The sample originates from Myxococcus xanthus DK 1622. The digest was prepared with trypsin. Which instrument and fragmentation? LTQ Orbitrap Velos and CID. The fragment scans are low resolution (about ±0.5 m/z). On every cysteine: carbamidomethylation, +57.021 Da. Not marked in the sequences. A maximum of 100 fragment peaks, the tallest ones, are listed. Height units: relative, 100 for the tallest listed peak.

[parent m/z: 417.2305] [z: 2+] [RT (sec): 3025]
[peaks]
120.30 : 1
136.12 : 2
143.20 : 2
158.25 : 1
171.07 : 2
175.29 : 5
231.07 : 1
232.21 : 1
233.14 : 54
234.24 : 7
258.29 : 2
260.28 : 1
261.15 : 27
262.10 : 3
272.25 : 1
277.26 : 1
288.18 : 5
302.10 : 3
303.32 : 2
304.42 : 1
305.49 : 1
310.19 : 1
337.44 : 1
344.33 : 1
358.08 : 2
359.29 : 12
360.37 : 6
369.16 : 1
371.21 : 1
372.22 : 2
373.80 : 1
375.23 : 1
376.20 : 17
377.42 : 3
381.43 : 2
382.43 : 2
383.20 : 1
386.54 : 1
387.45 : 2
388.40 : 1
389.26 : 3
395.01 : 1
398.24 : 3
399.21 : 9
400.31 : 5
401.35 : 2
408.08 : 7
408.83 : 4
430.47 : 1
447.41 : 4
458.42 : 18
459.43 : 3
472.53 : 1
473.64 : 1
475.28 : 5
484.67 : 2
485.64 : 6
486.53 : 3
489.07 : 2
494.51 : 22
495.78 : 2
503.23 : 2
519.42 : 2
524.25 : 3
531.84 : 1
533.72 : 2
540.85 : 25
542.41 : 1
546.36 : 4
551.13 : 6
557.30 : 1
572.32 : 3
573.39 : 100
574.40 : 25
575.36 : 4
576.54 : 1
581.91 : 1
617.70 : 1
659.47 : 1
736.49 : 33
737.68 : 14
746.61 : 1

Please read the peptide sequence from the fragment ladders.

The 2+ precursor at m/z 417.2305 corresponds to a neutral mass of 832.446 Da.

y series, read from the C-terminus, beginning at water plus a proton (19.018):
y1 175.29: +156.27 = R
y2 288.18: +112.89 = L/I
y3 359.29: +71.11 = A
y4 458.42: +99.13 = V
y5 573.39: +114.97 = D
y6 736.49: +163.10 = Y
Gap between the last y ion and the whole peptide (MH+): 96.96 = P

b series, read from the N-terminus, starting from a proton (1.007):
b2 261.15: +260.14 = a gap (could be E + M, or F + L/I, or L/I + M(+15.99), or P + Y, in either order)
b3 376.20: +115.05 = D
b4 475.28: +99.08 = V
b5 546.36: +71.08 = A
Gap between the last b ion and the whole peptide (MH+, less water): 269.08 = a gap (could be L/I + R, in either order)

So the match is PYDVAIR, and its mass works out to 832.444 Da. Note that the steps do not separate L from I.

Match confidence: 98%
Ions assigned:
136.12,Y immonium
175.29,y1
233.14,a2
261.15,b2
288.18,y2
359.29,y3
376.20,b3
458.42,y4
459.43,y4 iso1
475.28,b4
546.36,b5
573.39,y5
574.40,y5 iso1
736.49,y6
737.68,y6 iso1